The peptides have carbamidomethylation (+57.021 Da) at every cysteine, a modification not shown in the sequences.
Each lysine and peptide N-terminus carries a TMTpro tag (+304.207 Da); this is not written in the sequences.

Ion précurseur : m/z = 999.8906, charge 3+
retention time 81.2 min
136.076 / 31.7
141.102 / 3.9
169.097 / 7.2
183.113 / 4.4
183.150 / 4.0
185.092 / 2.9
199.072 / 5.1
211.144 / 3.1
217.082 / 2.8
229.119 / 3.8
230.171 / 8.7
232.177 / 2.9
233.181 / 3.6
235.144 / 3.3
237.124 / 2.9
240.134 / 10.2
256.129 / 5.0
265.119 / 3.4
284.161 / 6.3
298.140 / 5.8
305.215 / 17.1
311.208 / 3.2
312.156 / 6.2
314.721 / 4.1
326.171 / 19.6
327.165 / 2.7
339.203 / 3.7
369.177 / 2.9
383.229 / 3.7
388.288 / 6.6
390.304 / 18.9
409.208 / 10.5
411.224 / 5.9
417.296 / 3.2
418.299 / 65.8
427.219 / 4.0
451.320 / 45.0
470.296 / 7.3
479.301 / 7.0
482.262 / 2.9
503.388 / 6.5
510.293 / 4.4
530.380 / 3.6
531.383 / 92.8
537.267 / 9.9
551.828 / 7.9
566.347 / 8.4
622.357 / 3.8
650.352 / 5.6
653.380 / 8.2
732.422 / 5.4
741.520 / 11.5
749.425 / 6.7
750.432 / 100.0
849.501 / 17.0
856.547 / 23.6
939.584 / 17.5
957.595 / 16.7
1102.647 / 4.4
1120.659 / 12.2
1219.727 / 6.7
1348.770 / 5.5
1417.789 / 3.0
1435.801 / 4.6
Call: LLPLDTYVESPAAVM[Oxidation]DLVPSDK (probable, 90%)
Modifications: oxidation on M15
Formula: C123[13C]14H223N25[15N]4O42S
Monoisotopic mass: 2996.6277 Da
Precursor mass error: +7.4 ppm
Share of listed intensity explained: 82%
Backbone bonds with an ion: 14 of 21
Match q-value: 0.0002
Neutral mass: 2996.650 Da
Fragment assignments: y1 at 451.320, y2 at 566.347, y3 at 653.380, y4 at 750.432, y5 at 849.501, b1 at 418.299, b2 at 531.383, b4 at 741.520, b5 at 856.547, b6 at 957.595, b7 at 1120.659, b8 at 1219.727, b9 at 1348.770, b10 at 1435.801, y4-H2O at 732.422, b6-H2O at 939.584, b7-H2O at 1102.647, b10-H2O at 1417.789, a1 at 390.304, a2 at 503.388, int(PA-CO) at 141.102, int(PA) at 169.097, int(LP-CO) at 183.150, int(SP) at 185.092, int(DT-H2O) at 199.072, int(LP) at 211.144, int(DT) at 217.082, int(LD) at 229.119, int(TY-CO) at 237.124, int(PAA) at 240.134, int(SPA) at 256.129, int(TY) at 265.119, int(VPS) at 284.161, int(PLD) at 326.171, int(SPAA) at 327.165, int(PAAV) at 339.203, int(PLDT) at 427.219, imm Y at 136.076, tag ion at 305.215

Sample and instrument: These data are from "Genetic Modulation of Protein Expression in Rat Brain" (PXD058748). Organism: Rattus norvegicus. The sample: material: whole brain. Proteolytic enzyme: trypsin. MS/MS on Orbitrap Fusion, fragmentation by HCD.